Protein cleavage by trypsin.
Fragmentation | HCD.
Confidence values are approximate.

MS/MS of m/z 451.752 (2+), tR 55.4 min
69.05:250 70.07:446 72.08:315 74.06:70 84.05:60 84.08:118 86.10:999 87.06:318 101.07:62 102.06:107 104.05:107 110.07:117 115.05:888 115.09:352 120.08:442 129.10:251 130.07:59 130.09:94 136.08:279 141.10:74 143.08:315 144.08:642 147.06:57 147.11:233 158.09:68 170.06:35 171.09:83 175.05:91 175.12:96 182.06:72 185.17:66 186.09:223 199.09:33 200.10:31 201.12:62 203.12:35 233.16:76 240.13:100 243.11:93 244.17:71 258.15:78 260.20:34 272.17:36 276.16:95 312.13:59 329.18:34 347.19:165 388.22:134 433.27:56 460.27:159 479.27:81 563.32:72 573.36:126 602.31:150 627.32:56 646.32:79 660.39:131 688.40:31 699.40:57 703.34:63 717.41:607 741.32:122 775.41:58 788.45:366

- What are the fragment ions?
  - y1, 147.11
- y2, 276.16
- y3, 347.19
- y4, 460.27
- y5, 573.36
- y6, 660.39
- y7, 717.41
- y8, 788.45
- b1, 115.05
- b2, 186.09
- b3, 243.11
- y1-18, 129.10
- y1-17, 130.09
- y2-18, 258.15
- y3-18, 329.18
- y7-18, 699.40
- b4-18, 312.13
- a1, 87.06
- a2, 158.09
- internal SL, 201.12
- immonium E-18, 84.05
- immonium K-17, 84.08
- immonium L/I, 86.10
- immonium E, 102.06

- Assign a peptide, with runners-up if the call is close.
  (carb)-AAGSLLAEK
Confidence: confident

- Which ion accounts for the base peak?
  The m/z 86.10 peak is immonium L/I, meaning the immonium ion of leucine or isoleucine.